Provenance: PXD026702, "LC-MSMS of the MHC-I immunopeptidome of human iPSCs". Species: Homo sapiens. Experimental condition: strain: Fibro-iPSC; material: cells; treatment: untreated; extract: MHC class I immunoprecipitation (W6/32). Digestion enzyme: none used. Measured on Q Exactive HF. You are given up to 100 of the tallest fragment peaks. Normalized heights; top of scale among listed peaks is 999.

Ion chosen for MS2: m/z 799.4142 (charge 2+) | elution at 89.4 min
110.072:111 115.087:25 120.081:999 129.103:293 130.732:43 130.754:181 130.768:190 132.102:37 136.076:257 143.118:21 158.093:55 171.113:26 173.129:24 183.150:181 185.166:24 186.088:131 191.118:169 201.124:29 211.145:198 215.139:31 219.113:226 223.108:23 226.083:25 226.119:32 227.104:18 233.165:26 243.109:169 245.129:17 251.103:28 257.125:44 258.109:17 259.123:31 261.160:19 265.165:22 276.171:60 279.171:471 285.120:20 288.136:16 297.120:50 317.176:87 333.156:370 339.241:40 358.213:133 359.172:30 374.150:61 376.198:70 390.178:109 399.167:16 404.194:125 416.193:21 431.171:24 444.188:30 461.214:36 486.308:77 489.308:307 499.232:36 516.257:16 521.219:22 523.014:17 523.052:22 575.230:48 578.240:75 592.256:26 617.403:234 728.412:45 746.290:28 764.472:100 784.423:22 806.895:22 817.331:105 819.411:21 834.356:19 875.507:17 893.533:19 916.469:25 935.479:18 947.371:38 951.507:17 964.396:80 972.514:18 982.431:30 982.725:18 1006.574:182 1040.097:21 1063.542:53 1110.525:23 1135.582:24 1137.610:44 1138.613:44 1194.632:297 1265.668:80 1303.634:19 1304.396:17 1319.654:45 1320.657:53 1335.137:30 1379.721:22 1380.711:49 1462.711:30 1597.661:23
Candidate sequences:
1. FANAGMNQFKPIFL (confidence 0.99)
Modified residues: none
Chemical formula: C76H112N18O18S
Precursor mass error: +1.0 ppm
Backbone bonds with an ion: 10 of 13
Assigned peaks: 120.081 -> Imm-F; 132.102 -> y1; 158.093 -> internal-AN-CO; 183.150 -> internal-PI-CO; 186.088 -> internal-AN; 191.118 -> a2; 211.145 -> internal-PI; 219.113 -> b2; 243.109 -> internal-NQ; 257.125 -> internal-ANA; 261.160 -> y2-H2O; 276.171 -> internal-FK; 279.171 -> y2; 333.156 -> b3; 339.241 -> internal-KPI; 358.213 -> internal-PIF; 374.150 -> internal-MNQ; 376.198 -> a4; 390.178 -> internal-NQF; 404.194 -> b4; 431.171 -> internal-GMNQ; 444.188 -> b5-NH3; 461.214 -> b5; 486.308 -> internal-FKPI; 489.308 -> y4; 521.219 -> internal-MNQF; 575.230 -> b6-NH3; 592.256 -> b6; 617.403 -> y5; 764.472 -> y6; 817.331 -> b8-NH3; 834.356 -> b8; 875.507 -> y7-NH3; 964.396 -> b9-NH3; 1006.574 -> y8; 1137.610 -> y9; 1138.613 -> y9 isotope; 1194.632 -> y10; 1265.668 -> y11; 1319.654 -> b12; 1320.657 -> b12 isotope; 1379.721 -> y12